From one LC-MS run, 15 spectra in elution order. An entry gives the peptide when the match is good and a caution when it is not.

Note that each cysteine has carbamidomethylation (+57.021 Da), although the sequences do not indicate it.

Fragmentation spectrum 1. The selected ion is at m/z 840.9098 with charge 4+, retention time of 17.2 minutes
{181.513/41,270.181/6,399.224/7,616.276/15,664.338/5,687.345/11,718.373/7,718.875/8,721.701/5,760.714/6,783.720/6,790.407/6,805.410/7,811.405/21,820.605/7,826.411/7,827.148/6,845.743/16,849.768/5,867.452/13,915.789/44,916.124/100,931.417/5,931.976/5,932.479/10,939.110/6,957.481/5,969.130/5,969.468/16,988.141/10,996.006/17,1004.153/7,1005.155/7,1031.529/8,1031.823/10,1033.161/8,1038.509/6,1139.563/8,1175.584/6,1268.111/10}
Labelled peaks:
  718.37 y14^2+
  867.45 y17^2+ +GQL
  931.98 y18^2+ +E
  996.01 y20^2+ +GA
  664.34 y20^3+
  1031.53 y21^2+ +A
  721.70 y22^3+ +T
  1139.56 y23^2+ +D
  783.72 y24^3+ +A
  1268.11 y26^2+ +GE
  845.74 y26^3+
  915.79 y28^3+ +PL
  969.13 y29^3+ +C
  988.14 y30^3+ +G
  270.18 b3 +LGV
  399.22 b4 +E
  616.28 b6 +GC
  826.41 b8 +PL
  718.88 y14^2+ 13C
  916.12 y28^3+ 13C
  932.48 y18^2+ 13C
  969.47 y29^3+ 13C
Rank 1: LGVEGCPLGEADTAGAEGQLHESGIRPASATPGR
Estimated probability: 0.90
Not ruled out: n/a
PTMs: only the fixed ones | Precursor error: -1.9 ppm | Bond coverage: 13 of 33

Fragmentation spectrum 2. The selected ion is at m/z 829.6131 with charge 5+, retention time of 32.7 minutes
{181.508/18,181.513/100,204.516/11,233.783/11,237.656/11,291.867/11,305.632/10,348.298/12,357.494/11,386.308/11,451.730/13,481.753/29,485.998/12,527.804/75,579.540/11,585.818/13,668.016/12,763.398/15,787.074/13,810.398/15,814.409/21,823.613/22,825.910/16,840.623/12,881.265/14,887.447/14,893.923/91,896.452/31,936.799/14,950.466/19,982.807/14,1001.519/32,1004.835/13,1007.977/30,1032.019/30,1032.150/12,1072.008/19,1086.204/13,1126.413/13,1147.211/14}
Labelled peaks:
  527.80 y9^2+
  893.92 y15^2+
  950.47 y16^2+ +I
  1007.98 y17^2+ +D
  1072.01 y18^2+ +Q
  936.80 y24^3+
  763.40 b7
  481.75 b9^2+ +QA
  896.45 b17^2+
  1001.52 b19^2+ +PI
  668.02 b19^3+
  887.45 b17-H2O^2+
Rank 1: KM[Oxidation]TTTALQAMATAKPETPIQDICDNLDDPRDVEIVAR
Estimated probability: 0.85
Not ruled out: n/a
PTMs: oxidation on M2 | Precursor error: +0.1 ppm | Bond coverage: 9 of 36

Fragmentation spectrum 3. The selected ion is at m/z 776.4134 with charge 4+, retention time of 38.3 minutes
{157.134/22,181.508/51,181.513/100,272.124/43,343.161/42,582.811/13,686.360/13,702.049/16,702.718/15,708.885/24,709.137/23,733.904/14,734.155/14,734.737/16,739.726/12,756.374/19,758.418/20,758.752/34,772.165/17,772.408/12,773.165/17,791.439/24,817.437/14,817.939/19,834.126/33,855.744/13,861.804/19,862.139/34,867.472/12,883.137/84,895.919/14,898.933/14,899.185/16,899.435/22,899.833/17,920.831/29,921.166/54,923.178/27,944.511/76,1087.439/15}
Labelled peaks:
  582.81 y10^2+
  817.44 y14^2+
  734.74 y19^3+
  758.42 y20^3+ +A
  791.44 y21^3+ +V
  834.13 y22^3+ +Q
  883.14 y23^3+ +M[Oxidation]
  920.83 y24^3+ +I
  944.51 y25^3+ +A
  272.12 b3 +DGV
  343.16 b4 +A
  772.17 precursor-NH3^4+
  758.75 y20^3+ 13C
  817.94 y14^2+ 13C
  921.17 y24^3+ 13C
Rank 1: DGVAIM[Oxidation]QVAVDRVVLENLEVEPQRPPGR
Estimated probability: 0.90
Not ruled out: n/a
PTMs: oxidation on M6 | Precursor error: -1.5 ppm | Bond coverage: 9 of 27

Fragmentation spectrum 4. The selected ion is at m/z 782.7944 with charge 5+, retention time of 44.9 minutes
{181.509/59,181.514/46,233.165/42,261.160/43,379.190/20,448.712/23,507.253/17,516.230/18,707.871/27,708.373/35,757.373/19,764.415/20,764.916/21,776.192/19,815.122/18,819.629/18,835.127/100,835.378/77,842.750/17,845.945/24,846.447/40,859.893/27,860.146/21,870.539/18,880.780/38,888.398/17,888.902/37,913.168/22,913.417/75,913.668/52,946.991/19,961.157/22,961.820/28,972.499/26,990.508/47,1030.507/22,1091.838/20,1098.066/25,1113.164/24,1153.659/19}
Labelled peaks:
  870.54 y8
  1153.66 y11 +PAD
  707.87 y13^2+ +TC
  764.42 y14^2+ +I
  845.95 y15^2+ +Y
  946.99 y17^2+ +TT
  990.51 y18^2+ +S
  516.23 b5
  757.37 b7 +IQ
  1030.51 b10 +SSV
  913.42 b9-H2O
  708.37 y13^2+ 13C
  764.92 y14^2+ 13C
  846.45 y15^2+ 13C
Rank 1: ITDADIQSSVLEIM[Oxidation]GQNVSTTYITCPADPNKTLGIK
Estimated probability: 0.90
Not ruled out: n/a
PTMs: oxidation on M14 | Precursor error: -0.8 ppm | Bond coverage: 10 of 35

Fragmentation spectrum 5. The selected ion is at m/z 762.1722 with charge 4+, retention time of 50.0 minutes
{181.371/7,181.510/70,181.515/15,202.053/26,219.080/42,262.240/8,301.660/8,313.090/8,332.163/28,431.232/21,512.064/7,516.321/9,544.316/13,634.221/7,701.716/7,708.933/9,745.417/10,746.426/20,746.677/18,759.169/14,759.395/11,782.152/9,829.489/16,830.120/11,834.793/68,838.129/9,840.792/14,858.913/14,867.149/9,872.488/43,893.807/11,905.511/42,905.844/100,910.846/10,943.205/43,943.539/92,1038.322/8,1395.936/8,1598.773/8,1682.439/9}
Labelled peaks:
  829.49 y15^2+
  834.79 y22^3+
  872.49 y23^3+ +L
  905.51 y24^3+ +V
  943.21 y25^3+ +I
  219.08 b2 +AM[Oxidation]
  332.16 b3 +I
  431.23 b4 +V
  544.32 b5 +L
  516.32 a5
  905.84 y24^3+ 13C
  943.54 y25^3+ 13C
Rank 1: AM[Oxidation]IVLPTFRPMDKDFSAVVRPLLGTVR
Estimated probability: 0.60
Not ruled out: n/a

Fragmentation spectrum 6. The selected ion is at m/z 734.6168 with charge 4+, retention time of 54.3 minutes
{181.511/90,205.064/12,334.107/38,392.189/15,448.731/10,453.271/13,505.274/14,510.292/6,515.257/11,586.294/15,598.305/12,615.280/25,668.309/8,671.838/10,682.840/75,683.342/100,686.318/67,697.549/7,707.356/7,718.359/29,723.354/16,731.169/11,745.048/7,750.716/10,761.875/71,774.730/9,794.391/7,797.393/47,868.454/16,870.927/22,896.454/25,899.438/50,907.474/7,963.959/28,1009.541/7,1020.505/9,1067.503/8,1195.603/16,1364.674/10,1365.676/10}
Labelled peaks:
  515.26 y5
  586.29 y6 +A
  723.35 y7 +H
  794.39 y8 +A
  907.47 y9 +L
  1067.50 y10 +C
  1364.67 y13 +PVT
  682.84 y13^2+
  718.36 y14^2+ +A
  761.88 y15^2+ +S
  797.39 y16^2+ +A
  870.93 y17^2+ +F
  899.44 y18^2+ +G
  963.96 y19^2+ +E
  1020.51 y20^2+ +L
  750.72 y22^3+ +PL
  205.06 b2 +M[Oxidation]G
  334.11 b3 +E
  615.28 b6 +PLA
  686.32 b7 +A
  896.45 b9 +PL
  1009.54 b10 +L
  1195.60 b12 +EG
  668.31 b7-H2O
  868.45 a9
  453.27 int. PLLE
  510.29 int. PLLEG
  683.34 y13^2+ 13C
  1365.68 y13 13C
Rank 1: M[Oxidation]GEPLAAPLLEGFASAPVTCLAHAGPEGR
Estimated probability: 0.99
Not ruled out: n/a
PTMs: oxidation on M1 | Precursor error: +0.4 ppm | Bond coverage: 18 of 28

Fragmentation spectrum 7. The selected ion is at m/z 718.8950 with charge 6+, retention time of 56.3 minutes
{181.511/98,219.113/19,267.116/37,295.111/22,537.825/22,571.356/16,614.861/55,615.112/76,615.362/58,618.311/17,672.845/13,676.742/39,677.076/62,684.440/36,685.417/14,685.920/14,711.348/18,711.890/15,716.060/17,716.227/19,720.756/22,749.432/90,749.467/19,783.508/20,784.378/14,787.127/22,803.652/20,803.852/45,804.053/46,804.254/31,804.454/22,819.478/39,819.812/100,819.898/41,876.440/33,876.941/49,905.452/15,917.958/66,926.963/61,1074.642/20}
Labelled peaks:
  571.36 y5
  684.44 y6 +L
  783.51 y7 +V
  1074.64 y10 +PGH
  537.83 y10^2+
  685.42 y13^2+ +PVV
  749.47 y14^2+ +K
  676.74 y19^3+
  749.43 y21^3+ +SM
  787.13 y22^3+ +L
  819.48 y23^3+ +P
  295.11 b2 +YM
  784.38 b14^2+
  819.90 b15^2+ +A
  876.44 b16^2+ +L
  926.96 b17^2+ +T
  618.31 b17^3+
  917.96 b17-H2O^2+
  267.12 a2
  716.06 precursor-NH3^6+
  219.11 int. FA
  677.08 y19^3+ 13C
  685.92 y13^2+ 13C
  716.23 precursor-NH3^6+ 13C
  819.81 y23^3+ 13C
  876.94 b16^2+ 13C
Rank 1: YMFGPHPIPGSHVFALTPLSMGFVNLKPVVPGHVLVSPLR
Estimated probability: 0.90
Not ruled out: n/a
PTMs: none | Precursor error: -0.1 ppm | Bond coverage: 14 of 39

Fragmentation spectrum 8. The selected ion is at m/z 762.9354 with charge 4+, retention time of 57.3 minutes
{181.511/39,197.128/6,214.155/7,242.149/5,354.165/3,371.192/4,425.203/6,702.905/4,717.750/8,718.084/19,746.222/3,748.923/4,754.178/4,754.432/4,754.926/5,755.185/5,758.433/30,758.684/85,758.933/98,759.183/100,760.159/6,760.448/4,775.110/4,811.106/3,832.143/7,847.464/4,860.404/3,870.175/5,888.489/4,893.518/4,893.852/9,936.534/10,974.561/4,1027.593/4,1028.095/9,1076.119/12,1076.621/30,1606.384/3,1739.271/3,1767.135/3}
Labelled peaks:
  847.46 y7
  1027.59 y18^2+
  1076.12 y19^2+ +P
  717.75 y19^3+
  760.45 y20^3+ +K
  832.14 y22^3+ +NT
  893.52 y24^3+ +AL
  936.53 y25^3+ +E
  242.15 b2 +QL
  371.19 b3 +E
  354.17 b3-NH3
  425.20 b4-NH3
  214.16 a2
  758.43 precursor-H2O^4+
  758.68 precursor-NH3^4+
  718.08 y19^3+ 13C
  758.93 precursor-NH3^4+ 13C
  759.18 precursor-NH3^4+ 13C2
  893.85 y24^3+ 13C
  1028.10 y18^2+ 13C
  1076.62 y19^2+ 13C
Rank 1: QLEALNTKPPGELLRALMLLHSYTLVK
Estimated probability: 0.90
Not ruled out: n/a
PTMs: none | Precursor error: -2.6 ppm | Bond coverage: 7 of 26

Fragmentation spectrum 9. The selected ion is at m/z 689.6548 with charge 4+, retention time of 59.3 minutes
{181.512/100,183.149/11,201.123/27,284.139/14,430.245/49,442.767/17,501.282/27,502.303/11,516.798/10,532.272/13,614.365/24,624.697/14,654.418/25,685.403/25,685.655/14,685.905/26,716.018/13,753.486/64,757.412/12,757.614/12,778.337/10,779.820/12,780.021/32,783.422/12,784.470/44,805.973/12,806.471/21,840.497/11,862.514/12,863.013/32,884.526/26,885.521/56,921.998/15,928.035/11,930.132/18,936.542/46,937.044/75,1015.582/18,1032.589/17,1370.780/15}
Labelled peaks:
  430.25 y3 +PWK
  501.28 y4 +A
  614.37 y5 +L
  784.47 y7 +GL
  885.52 y8 +T
  1032.59 y9 +F
  516.80 y9^2+
  1370.78 y12 +PQL
  936.54 y16^2+
  624.70 y16^3+
  654.42 b6
  753.49 b7 +V
  884.53 b8 +M
  442.77 b8^2+
  805.97 b14^2+
  862.51 b15^2+ +L
  928.04 y16-NH3^2+
  685.40 precursor-NH3^4+
  284.14 int. PW
  502.30 int. PIKY
  685.66 precursor-NH3^4+ 13C
  685.91 precursor-NH3^4+ 13C2
  806.47 b14^2+ 13C
  937.04 y16^2+ 13C
Rank 1: LIKEAVVMPIKYPQLFTGLLAPWK
Estimated probability: 0.90
Not ruled out: n/a
PTMs: none | Precursor error: -0.3 ppm | Bond coverage: 11 of 23

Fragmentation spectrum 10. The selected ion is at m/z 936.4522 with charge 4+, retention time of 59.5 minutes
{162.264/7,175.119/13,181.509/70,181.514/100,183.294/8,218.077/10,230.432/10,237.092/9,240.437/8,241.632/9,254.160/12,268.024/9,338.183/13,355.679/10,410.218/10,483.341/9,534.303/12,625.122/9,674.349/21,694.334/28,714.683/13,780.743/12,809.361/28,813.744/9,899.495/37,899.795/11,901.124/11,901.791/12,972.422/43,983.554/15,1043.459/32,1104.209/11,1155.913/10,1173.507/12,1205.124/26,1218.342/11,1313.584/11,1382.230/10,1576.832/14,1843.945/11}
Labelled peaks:
  175.12 y1 +R
  338.18 y2 +Y
  534.30 y4 +PV
  694.33 y5 +C
  809.36 y6 +D
  972.42 y7 +Y
  1043.46 y8 +A
  674.35 b6
  983.55 b9 +PVI
Rank 1: VLFENAPVIWLQPRPADQFGEYEAYDCPVYR
Estimated probability: 0.90
Not ruled out: n/a
PTMs: only the fixed ones | Precursor error: -3.4 ppm | Bond coverage: 9 of 30

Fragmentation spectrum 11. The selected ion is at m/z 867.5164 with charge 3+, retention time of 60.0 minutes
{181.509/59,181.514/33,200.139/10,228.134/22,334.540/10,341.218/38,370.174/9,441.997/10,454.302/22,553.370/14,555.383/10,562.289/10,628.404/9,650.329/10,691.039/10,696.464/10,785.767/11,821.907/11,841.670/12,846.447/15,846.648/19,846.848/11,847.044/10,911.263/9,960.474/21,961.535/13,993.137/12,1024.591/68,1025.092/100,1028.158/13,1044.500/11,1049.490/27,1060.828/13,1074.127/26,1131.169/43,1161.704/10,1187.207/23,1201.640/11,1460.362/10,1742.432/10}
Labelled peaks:
  1024.59 y19^2+
  1074.13 y20^2+ +V
  1187.21 y22^2+ +LL
  228.13 b2 +NL
  341.22 b3 +L
  454.30 b4 +L
  553.37 b5 +V
  200.14 a2
  1025.09 y19^2+ 13C
Rank 1: NLLLVPLATVNVKPNLQIIADDVK
Estimated probability: 0.60
Not ruled out: n/a

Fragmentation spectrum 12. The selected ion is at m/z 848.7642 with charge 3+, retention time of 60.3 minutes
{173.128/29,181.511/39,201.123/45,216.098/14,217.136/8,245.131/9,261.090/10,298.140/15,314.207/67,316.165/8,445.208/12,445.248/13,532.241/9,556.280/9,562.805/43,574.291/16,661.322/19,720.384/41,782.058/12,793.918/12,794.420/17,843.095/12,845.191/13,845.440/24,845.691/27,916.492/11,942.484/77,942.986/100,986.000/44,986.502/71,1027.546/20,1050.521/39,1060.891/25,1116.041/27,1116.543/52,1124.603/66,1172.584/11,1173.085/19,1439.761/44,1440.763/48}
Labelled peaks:
  1027.55 y8
  1124.60 y9 +P
  562.81 y9^2+
  1439.76 y12 +PFA
  720.38 y12^2+
  793.92 y13^2+ +F
  942.48 y16^2+ +PEA
  986.00 y17^2+ +S
  1050.52 y18^2+ +E
  1116.04 y19^2+ +M
  1172.58 y20^2+ +L
  782.06 y20^3+
  201.12 b2 +SL
  314.21 b3 +L
  445.25 b4 +M
  574.29 b5 +E
  661.32 b6 +S
  556.28 b5-H2O
  173.13 a2
  843.10 precursor-NH3^3+
  217.14 int. LM-CO
  245.13 int. LM
  261.09 int. ME
  298.14 int. PEA
  316.17 int. AFP
  445.21 int. PEAF
  794.42 y13^2+ 13C
  942.99 y16^2+ 13C
  986.50 y17^2+ 13C
  1116.54 y19^2+ 13C
  1173.09 y20^2+ 13C
  1440.76 y12 13C
Rank 1: SLLMESPEAFPFAPPHVCVFLR
Estimated probability: 0.90
Not ruled out: n/a
PTMs: only the fixed ones | Precursor error: +0.1 ppm | Bond coverage: 9 of 21

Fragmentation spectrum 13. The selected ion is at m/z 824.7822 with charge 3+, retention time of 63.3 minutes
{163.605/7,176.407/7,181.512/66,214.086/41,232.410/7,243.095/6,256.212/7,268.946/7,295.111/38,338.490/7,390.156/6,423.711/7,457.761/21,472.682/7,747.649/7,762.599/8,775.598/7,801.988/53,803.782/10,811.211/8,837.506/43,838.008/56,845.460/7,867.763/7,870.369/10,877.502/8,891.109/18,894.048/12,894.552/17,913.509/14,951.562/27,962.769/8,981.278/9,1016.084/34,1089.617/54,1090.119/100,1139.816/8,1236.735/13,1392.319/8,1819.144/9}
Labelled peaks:
  913.51 y9
  1236.74 y12 +PLL
  801.99 y15^2+ +PLR
  837.51 y16^2+ +A
  894.05 y17^2+ +L
  951.56 y18^2+ +D
  1016.08 y19^2+ +E
  1089.62 y20^2+ +F
  295.11 b2 +FM[Oxidation]
  870.37 b7
  838.01 y16^2+ 13C
  894.55 y17^2+ 13C
  1090.12 y20^2+ 13C
Rank 1: FM[Oxidation]FEDLAPLRPLLPTADVLAAR
Estimated probability: 0.90
Not ruled out: n/a
PTMs: oxidation on M2 | Precursor error: +0.0 ppm | Bond coverage: 8 of 21

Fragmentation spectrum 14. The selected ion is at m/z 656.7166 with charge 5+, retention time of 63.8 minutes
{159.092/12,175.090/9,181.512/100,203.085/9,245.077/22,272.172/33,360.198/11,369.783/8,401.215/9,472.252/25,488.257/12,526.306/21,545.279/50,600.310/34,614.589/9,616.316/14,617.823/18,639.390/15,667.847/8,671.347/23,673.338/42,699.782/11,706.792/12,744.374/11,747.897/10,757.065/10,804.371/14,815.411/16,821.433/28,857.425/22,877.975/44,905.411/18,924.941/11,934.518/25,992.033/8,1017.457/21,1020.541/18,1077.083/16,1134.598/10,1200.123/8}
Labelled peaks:
  272.17 y2 +PR
  401.22 y3 +E
  472.25 y4 +A
  600.31 y5 +Q
  671.35 y6 +A
  857.43 y7 +W
  1017.46 y8 +C
  203.09 b2 +MA
  526.31 b5 +PLL
  639.39 b6 +L
  905.41 b17^2+
  175.09 a2
  159.09 Imm-W
Rank 1: MAPLLLLGACSGHDEDELQVLCWAQAEPR
Estimated probability: 0.90
Not ruled out: n/a
PTMs: only the fixed ones | Precursor error: -1.7 ppm | Bond coverage: 11 of 28

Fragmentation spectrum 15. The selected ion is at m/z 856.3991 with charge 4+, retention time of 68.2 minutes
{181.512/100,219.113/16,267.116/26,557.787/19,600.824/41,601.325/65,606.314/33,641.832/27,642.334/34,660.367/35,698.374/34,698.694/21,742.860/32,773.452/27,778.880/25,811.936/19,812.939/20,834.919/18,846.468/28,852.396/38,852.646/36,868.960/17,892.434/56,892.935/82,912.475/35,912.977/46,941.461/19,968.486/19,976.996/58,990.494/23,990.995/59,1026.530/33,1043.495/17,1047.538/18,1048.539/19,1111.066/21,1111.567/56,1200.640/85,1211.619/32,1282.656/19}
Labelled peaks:
  846.47 y8
  557.79 y10^2+ +HM
  1211.62 y11 +P
  606.31 y11^2+
  1282.66 y12 +A
  641.83 y12^2+
  698.37 y13^2+ +L
  811.94 y15^2+ +NL
  868.96 y16^2+ +N
  912.48 y17^2+ +S
  977.00 y18^2+ +E
  1026.53 y19^2+ +V
  1043.50 y27^3+
  968.49 y18-NH3^2+
  267.12 a2
  642.33 y12^2+ 13C
  912.98 y17^2+ 13C
Rank 1: YMDICHWMSFVESNNLLAPHMGLTVTEAR
Estimated probability: 0.90
Not ruled out: n/a
PTMs: only the fixed ones | Precursor error: -1.3 ppm | Bond coverage: 11 of 28

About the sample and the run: The sample is from Chlamydomonas reinhardtii. Sample conditions: strain: CC-4422 (dhc1b-3, mt+); genotype: dhc1b-3 temperature-sensitive dynein-2 heavy chain mutant; material: cilia; treatment: 34 °C for 10 hours, in situ DSSO cross-linking; medium: Tris-acetate-phosphate (TAP); extract: DSSO cross-linked peptides, size exclusion chromatography fraction; fraction: SEC A4. The proteins were cleaved with trypsin. For these measurements the instrument was Orbitrap Eclipse.